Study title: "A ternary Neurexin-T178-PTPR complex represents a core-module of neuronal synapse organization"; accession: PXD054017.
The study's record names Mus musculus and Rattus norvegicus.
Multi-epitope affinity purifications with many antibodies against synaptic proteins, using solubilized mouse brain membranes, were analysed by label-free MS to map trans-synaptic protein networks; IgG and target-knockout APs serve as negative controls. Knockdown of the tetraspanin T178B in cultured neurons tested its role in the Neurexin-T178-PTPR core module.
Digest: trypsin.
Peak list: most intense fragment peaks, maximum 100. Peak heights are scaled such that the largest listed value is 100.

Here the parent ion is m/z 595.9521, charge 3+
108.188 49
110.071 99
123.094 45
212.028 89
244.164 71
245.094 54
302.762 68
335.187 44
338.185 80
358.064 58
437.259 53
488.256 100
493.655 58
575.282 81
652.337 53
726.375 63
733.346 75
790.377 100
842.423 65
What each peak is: y2 = 244.16, y4 = 488.26, y5 = 575.28, y7 = 733.35, y8 = 790.38, b3 = 338.19, b6 = 652.34, y8-CH4SO = 726.38, internal PM(+15.99) = 245.09, imm H = 110.07
Plausible peptides:
#1 LSHVQSQTN(+0.98)GGTSPM(+15.99)PK - medium, 80%
#2 LSHVQSQ(+0.98)TNGGTSPM(+15.99)PK - very low, 5%
Observed mass: 1784.834 Da